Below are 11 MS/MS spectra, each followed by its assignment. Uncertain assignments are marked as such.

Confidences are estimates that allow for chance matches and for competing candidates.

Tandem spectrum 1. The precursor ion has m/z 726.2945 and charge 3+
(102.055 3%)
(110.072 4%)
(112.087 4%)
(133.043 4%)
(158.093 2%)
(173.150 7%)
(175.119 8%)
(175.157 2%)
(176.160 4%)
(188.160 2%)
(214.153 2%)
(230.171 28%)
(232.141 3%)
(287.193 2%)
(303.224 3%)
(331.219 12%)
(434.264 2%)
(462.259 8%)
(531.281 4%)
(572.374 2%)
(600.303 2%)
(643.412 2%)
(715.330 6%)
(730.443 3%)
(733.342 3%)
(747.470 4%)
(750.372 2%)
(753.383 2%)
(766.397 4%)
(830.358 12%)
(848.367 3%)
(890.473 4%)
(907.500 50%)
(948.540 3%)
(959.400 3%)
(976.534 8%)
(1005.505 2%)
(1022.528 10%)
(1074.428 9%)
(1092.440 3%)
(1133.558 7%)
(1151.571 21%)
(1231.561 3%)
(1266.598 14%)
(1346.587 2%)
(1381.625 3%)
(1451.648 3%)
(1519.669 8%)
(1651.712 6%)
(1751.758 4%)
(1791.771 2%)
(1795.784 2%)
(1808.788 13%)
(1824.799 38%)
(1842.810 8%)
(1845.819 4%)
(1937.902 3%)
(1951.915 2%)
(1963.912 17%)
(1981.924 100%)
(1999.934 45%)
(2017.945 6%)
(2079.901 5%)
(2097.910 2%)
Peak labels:
175.119,y1
232.141,y2
747.470,y5
907.500,y6
1022.528,y7
1151.571,y8
1266.598,y9
1381.625,y10
331.219,b1
462.259,b2
158.093,y1-NH3
572.374,y3-NH3
643.412,y4-NH3
730.443,y5-NH3
890.473,y6-NH3
1005.505,y7-NH3
1133.558,y8-H2O
531.281,b3-H3PO4
303.224,a1
434.264,a2
102.055,E immonium
112.087,R-NH3 immonium
133.043,C(cam) immonium
230.171,tag ion
Putative peptide: (tmt)-TMS(ph)S(ph)DDEDC(cam)SAK(tmt)GR
Probability: 99%
Share of listed intensity explained: 37% | Source protein: Integrator complex subunit 10 (INTS10, Q9NVR2) | Measured neutral mass: 2175.862 Da

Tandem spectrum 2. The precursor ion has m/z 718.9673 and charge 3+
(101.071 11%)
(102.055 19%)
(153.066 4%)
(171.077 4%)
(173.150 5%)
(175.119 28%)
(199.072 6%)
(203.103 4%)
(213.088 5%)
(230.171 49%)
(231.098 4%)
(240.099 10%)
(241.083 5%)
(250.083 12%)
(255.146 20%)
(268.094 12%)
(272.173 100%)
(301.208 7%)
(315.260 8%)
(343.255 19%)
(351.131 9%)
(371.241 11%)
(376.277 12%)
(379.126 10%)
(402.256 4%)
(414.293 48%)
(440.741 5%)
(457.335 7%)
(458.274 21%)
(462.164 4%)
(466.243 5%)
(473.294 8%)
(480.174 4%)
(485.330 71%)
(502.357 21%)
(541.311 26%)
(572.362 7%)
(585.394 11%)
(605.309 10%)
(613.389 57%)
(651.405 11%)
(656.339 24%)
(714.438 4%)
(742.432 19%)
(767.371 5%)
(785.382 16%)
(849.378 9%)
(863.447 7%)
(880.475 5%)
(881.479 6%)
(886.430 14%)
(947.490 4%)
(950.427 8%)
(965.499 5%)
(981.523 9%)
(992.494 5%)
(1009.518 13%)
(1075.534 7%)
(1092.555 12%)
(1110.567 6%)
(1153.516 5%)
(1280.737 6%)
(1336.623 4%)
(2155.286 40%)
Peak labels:
175.119,y1
272.173,y2
371.241,y3
458.274,y4
605.309,y5
849.378,y7
950.427,y8
343.255,b1
414.293,b2
485.330,b3
613.389,b4
742.432,b5
255.146,y2-NH3
541.311,y5-CH4SO
656.339,y6-CH4SO
785.382,y7-CH4SO
886.430,y8-CH4SO
315.260,a1
457.335,a3
585.394,a4
714.438,a5
203.103,internal ET-CO
213.088,internal ET-H2O
231.098,internal ET
101.071,Q immonium
102.055,E immonium
230.171,tag ion
Putative peptide: (tmt)-LAAQES(ph)S(ph)ETEDM(ox)SVPR
Probability: 95%
Share of listed intensity explained: 67% | Source protein: WASH complex subunit 2A (WASHC2A, Q641Q2) | Measured neutral mass: 2153.880 Da

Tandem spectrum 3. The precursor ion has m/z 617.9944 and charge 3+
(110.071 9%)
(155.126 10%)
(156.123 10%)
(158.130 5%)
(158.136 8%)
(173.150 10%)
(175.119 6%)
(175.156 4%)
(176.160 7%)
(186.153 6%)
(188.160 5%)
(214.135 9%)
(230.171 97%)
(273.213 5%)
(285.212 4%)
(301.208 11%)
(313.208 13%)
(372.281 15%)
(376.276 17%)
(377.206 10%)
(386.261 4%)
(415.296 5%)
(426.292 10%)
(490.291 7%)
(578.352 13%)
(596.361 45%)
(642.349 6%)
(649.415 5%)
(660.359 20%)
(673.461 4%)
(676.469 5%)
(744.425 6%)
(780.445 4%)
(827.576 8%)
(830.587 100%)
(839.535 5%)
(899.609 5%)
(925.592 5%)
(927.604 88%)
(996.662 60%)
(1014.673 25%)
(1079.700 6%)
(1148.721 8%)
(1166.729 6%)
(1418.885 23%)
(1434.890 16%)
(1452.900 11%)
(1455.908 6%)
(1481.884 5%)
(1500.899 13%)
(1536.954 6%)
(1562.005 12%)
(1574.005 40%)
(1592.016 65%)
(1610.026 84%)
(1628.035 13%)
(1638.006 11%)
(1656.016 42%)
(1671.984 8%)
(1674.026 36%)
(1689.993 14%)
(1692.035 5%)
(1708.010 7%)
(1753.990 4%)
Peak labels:
376.276,y1
830.587,y3
377.206,b1
490.291,b2
899.609,y4-H3PO4
996.662,y5-H3PO4
426.292,b2-CH4SO
660.359,b4-H3PO4
230.171,tag ion
Putative peptide: (tmt)-M(ox)IST(ph)PS(ph)PK(tmt)K(tmt)
Probability: 70%
Competing matches: (tmt)-M(ox)IS(ph)TPS(ph)PK(tmt)K(tmt) - 25%
Source protein: Nuclear cap-binding protein subunit 3 (NCBP3, Q53F19) | Measured neutral mass: 1850.961 Da

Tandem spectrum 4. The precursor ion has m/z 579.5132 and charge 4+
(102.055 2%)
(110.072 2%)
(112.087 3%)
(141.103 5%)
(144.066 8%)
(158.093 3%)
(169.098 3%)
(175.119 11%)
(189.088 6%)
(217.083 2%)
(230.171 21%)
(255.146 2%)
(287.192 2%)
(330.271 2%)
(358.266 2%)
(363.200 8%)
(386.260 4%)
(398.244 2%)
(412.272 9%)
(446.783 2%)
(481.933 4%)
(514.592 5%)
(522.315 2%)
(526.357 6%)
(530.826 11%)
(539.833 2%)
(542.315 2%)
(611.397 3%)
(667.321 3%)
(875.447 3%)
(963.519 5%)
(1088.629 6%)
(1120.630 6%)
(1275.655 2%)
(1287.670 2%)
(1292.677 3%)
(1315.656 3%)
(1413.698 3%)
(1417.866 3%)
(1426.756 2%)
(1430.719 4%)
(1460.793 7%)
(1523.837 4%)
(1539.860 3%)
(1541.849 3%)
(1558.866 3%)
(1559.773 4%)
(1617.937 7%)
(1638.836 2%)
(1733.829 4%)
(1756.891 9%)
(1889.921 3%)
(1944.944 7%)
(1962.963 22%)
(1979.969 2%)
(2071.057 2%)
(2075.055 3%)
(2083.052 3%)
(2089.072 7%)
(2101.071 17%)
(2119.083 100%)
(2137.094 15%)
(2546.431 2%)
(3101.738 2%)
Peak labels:
175.119,y1
363.200,y3
1120.630,y7
1292.677,y9
287.192,b1
386.260,b2
158.093,y1-NH3
1275.655,y9-NH3
542.315,b4-H3PO4
358.266,a2
102.055,E immonium
112.087,R-NH3 immonium
230.171,tag ion
Putative peptide: (tmt)-GVSS(ph)ES(ph)SGDREK(tmt)DSTR
Probability: 25%
Competing matches: (tmt)-GVS(ph)SES(ph)SGDREK(tmt)DSTR - 25%; (tmt)-GVSS(ph)ESS(ph)GDREK(tmt)DSTR - 20%; (tmt)-GVS(ph)SESS(ph)GDREK(tmt)DSTR - 15%
Measured neutral mass: 2314.024 Da

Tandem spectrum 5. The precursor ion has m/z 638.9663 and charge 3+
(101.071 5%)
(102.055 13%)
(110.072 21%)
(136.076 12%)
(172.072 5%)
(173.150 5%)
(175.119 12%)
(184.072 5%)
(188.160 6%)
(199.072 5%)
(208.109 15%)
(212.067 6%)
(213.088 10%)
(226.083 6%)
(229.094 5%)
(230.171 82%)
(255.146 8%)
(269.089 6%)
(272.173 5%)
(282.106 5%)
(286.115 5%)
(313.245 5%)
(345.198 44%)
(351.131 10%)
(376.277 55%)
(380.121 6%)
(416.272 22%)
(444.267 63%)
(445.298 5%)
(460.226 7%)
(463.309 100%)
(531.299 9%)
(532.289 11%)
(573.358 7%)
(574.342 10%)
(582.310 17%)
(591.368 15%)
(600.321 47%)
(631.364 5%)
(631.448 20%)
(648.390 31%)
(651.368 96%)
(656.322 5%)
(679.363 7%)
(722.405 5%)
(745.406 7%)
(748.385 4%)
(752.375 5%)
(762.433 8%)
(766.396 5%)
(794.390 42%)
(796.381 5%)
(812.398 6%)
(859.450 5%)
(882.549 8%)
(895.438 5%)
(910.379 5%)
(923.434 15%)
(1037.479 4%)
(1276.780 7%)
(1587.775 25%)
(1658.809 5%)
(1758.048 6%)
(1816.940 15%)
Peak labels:
376.277,y1
463.309,y2
591.368,y3
648.390,y4
762.433,y5
345.198,b1
444.267,b2
531.299,b3
910.379,b6
445.298,y2-H2O
573.358,y3-H2O
574.342,y3-NH3
631.364,y4-NH3
745.406,y5-NH3
859.450,y6-NH3
600.321,b4-H3PO4
812.398,b6-H3PO4
416.272,a2
172.072,internal NG
213.088,internal PD
229.094,internal NN
286.115,internal NNG
101.071,Q immonium
102.055,E immonium
230.171,tag ion
Putative peptide: (tmt)-DVSS(ph)PDENNGQSK(tmt)
Probability: 99%
Share of listed intensity explained: 55% | Source protein: Zinc finger and BTB domain-containing protein 14 (ZBTB14, O43829) | Measured neutral mass: 1913.877 Da

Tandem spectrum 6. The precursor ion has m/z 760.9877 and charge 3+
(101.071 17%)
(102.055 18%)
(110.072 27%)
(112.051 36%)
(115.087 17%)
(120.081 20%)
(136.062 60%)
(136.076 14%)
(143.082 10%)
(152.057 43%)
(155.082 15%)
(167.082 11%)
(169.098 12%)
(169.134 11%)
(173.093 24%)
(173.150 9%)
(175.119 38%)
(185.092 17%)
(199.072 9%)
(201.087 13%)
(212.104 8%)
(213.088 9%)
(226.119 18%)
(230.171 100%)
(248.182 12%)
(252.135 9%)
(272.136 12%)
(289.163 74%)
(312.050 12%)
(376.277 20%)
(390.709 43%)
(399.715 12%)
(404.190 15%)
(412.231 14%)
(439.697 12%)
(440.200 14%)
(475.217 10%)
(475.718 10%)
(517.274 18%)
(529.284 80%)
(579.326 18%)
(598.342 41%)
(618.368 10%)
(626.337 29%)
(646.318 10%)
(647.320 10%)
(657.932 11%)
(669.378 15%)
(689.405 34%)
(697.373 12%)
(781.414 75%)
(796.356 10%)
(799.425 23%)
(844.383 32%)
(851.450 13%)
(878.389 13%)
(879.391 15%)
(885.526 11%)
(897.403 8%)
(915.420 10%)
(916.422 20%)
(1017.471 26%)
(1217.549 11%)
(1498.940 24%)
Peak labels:
175.119,y1
289.163,y2
404.190,y3
517.274,y4
646.318,y5
272.136,y2-NH3
844.383,y7-H3PO4
915.420,y8-H3PO4
529.284,b3-H3PO4
626.337,b4-H3PO4
697.373,b5-H3PO4
878.389,b6-H2O
102.055,E immonium
230.171,tag ion
Putative peptide: (tmt)-TES(ph)PATAAETAS(ph)EELDNR
Probability: 60%
Competing matches: (tmt)-TES(ph)PAT(ph)AAETASEELDNR - 30%
Source protein: Structural maintenance of chromosomes protein 4 (SMC4, Q9NTJ3) | Measured neutral mass: 2279.941 Da

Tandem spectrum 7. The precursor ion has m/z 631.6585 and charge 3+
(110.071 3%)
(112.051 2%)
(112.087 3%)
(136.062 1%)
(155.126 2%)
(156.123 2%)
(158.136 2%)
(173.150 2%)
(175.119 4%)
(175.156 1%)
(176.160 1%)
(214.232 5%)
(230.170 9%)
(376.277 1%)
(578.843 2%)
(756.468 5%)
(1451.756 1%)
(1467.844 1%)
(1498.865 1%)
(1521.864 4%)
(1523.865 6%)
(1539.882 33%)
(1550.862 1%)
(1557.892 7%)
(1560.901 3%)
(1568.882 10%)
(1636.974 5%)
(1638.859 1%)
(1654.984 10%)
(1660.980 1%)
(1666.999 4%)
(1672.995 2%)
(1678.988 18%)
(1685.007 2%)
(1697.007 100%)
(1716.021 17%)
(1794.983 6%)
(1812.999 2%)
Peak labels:
175.119,y1
756.468,y4
110.071,H immonium
112.087,R-NH3 immonium
230.170,tag ion
Putative peptide: (tmt)-S(ph)K(tmt)S(ph)SEHK(tmt)SR
Probability: 30%
Competing matches: (tmt)-S(ph)K(tmt)SS(ph)EHK(tmt)SR - 30%; (tmt)-SK(tmt)S(ph)S(ph)EHK(tmt)SR - 25%
Source protein: Protein SON (SON, P18583) | Measured neutral mass: 1891.954 Da

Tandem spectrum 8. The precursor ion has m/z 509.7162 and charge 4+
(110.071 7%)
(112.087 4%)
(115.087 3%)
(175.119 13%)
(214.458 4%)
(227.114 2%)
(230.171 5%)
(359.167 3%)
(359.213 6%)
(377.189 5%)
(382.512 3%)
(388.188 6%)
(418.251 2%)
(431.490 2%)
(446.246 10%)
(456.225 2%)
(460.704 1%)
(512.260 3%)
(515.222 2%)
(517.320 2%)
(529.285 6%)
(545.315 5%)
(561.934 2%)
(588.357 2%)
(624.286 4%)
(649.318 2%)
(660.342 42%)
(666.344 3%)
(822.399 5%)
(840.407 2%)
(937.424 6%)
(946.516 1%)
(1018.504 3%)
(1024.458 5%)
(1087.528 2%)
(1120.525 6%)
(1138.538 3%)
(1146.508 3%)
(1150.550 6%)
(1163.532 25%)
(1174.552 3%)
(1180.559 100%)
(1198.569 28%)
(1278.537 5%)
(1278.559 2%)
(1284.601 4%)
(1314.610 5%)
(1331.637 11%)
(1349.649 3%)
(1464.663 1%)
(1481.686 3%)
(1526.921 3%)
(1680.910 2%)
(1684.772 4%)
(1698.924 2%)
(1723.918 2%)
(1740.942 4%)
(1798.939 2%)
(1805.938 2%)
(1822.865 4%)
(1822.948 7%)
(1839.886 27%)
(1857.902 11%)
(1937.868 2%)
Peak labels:
175.119,y1
359.213,b1
446.246,b2
545.315,b3
660.342,b4
1018.504,b7
529.285,y4-H3PO4
666.344,y5-H3PO4
377.189,y6-H3PO4^2
1278.537,y10-H3PO4
1087.528,b8-H3PO4
1174.552,b9-H3PO4
418.251,a2
517.320,a3
359.167,internal DSR
110.071,H immonium
112.087,R-NH3 immonium
230.171,tag ion
Putative peptide: (tmt)-ESVDSRDS(ph)SHS(ph)RER
Probability: 75%
Competing matches: (tmt)-ESVDS(ph)RDSSHS(ph)RER - 20%; (tmt)-ESVDSRDSS(ph)HS(ph)RER - 5%
Source protein: Thyroid hormone receptor-associated protein 3 (THRAP3, Q9Y2W1) | Measured neutral mass: 2034.836 Da

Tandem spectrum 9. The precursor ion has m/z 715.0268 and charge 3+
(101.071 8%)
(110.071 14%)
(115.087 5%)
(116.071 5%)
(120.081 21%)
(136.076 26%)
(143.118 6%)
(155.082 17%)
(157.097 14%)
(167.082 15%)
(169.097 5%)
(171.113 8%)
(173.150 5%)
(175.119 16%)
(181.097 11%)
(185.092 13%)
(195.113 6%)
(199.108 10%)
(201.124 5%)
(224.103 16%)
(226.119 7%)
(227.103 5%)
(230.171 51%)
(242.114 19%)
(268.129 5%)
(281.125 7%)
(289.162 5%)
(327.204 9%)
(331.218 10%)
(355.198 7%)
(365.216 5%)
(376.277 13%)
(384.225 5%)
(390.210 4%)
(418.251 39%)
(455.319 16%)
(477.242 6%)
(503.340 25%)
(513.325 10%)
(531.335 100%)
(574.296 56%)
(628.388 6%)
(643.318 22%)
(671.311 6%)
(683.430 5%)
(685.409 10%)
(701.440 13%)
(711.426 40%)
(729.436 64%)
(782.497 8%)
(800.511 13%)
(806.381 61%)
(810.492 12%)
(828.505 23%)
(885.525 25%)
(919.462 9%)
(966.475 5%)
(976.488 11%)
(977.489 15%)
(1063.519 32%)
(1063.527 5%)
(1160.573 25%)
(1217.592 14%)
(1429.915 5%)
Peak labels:
175.119,y1
289.162,y2
390.210,y3
477.242,y4
574.296,y5
331.218,b1
418.251,b2
531.335,b3
628.388,b4
729.436,b5
828.505,b6
885.525,b7
643.318,y6-H3PO4
806.381,y7-H3PO4
919.462,y8-H3PO4
976.488,y9-H3PO4
1063.519,y10-H3PO4
1160.573,y11-H3PO4
1217.592,y12-H3PO4
513.325,b3-H2O
711.426,b5-H2O
810.492,b6-H2O
503.340,a3
701.440,a5
800.511,a6
143.118,internal GL-CO
155.082,internal GP
157.097,internal VG
167.082,internal PS-H2O
171.113,internal GL
181.097,internal PT-H2O
185.092,internal PS
199.108,internal PT
201.124,internal SL
224.103,internal GPS-H2O
242.114,internal GPS
355.198,internal PTVG
136.076,Y immonium
230.171,tag ion
Putative peptide: (tmt)-TSLPTVGPSGLYS(ph)PSTNR
Probability: 99%
Share of listed intensity explained: 81% | Source protein: Activating transcription factor 7-interacting protein 1 (ATF7IP, Q6VMQ6) | Measured neutral mass: 2142.059 Da

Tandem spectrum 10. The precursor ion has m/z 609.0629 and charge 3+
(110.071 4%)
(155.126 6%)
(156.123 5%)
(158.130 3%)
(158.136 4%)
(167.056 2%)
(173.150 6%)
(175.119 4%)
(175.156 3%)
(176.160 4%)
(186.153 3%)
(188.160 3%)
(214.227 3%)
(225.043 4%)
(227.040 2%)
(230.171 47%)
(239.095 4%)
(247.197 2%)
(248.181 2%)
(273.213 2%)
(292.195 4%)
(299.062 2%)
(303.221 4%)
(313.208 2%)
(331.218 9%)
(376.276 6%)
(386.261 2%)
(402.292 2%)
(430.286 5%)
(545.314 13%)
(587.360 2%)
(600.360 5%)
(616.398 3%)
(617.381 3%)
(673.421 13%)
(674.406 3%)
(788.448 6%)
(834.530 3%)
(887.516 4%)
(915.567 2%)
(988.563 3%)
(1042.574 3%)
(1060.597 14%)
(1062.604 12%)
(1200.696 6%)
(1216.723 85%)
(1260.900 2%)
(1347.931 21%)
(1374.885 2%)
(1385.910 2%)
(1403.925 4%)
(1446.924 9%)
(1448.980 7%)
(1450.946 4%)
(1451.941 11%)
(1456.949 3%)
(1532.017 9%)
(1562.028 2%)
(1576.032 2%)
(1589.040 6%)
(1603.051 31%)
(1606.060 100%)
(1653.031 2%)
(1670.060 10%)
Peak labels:
376.276,y1
1260.900,y5
1347.931,y6
1448.980,y7
915.567,b5-CH4SO
1385.910,b7-CH4SO
230.171,tag ion
Putative peptide: (tmt)-M(ox)TSGK(tmt)IK(tmt)K(tmt)
Probability: 90%
Share of listed intensity explained: 16% | Source protein: Protein disulfide-isomerase A3 (PDIA3, P30101) | Measured neutral mass: 1824.167 Da

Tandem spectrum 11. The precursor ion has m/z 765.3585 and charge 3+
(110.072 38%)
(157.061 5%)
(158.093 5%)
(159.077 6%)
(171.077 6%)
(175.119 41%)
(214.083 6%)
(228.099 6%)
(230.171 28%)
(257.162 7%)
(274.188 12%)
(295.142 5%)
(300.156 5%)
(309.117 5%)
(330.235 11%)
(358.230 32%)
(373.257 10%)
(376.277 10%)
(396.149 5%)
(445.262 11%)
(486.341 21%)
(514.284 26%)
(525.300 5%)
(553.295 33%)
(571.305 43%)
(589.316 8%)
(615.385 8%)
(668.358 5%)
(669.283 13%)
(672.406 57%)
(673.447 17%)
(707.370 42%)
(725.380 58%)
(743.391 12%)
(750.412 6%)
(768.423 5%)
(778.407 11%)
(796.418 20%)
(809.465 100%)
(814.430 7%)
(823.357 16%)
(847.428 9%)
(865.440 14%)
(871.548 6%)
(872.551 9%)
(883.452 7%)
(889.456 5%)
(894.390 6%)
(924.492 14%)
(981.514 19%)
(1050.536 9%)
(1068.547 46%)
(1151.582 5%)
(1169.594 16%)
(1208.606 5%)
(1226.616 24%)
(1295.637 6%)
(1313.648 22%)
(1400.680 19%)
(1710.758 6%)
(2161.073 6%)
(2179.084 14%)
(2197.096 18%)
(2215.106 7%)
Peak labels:
175.119,y1
274.188,y2
373.257,y3
486.341,y4
615.385,y5
672.406,y6
809.465,y7
924.492,y8
981.514,y9
1068.547,y10
1169.594,y11
1226.616,y12
1313.648,y13
1400.680,y14
358.230,b1
445.262,b2
669.283,b4
823.357,b6
894.390,b7
158.093,y1-NH3
257.162,y2-NH3
1050.536,y10-H2O
1151.582,y11-H2O
1208.606,y12-H2O
1295.637,y13-H2O
514.284,b3-H3PO4
571.305,b4-H3PO4
668.358,b5-H3PO4
725.380,b6-H3PO4
796.418,b7-H3PO4
883.452,b8-H3PO4
1710.758,b17-H3PO4
330.235,a1
159.077,internal AS
300.156,internal GEL
110.072,H immonium
230.171,tag ion
Putative peptide: (tmt)-QSS(ph)GPGASSGTSGDHGELVVR
Probability: 95%
Share of listed intensity explained: 74% | Source protein: Isoform 3 of Elongation factor 1-delta (EEF1D, P29692-3) | Measured neutral mass: 2293.054 Da

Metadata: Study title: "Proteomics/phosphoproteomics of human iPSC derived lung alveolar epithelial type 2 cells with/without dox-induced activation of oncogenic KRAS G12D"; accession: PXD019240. Taxonomy: Homo sapiens. Cleavage enzyme: trypsin. Tandem mass spectra were obtained on Q Exactive HF-X. Fragment peaks have been charge-reduced to 1+ wherever their charge could be determined.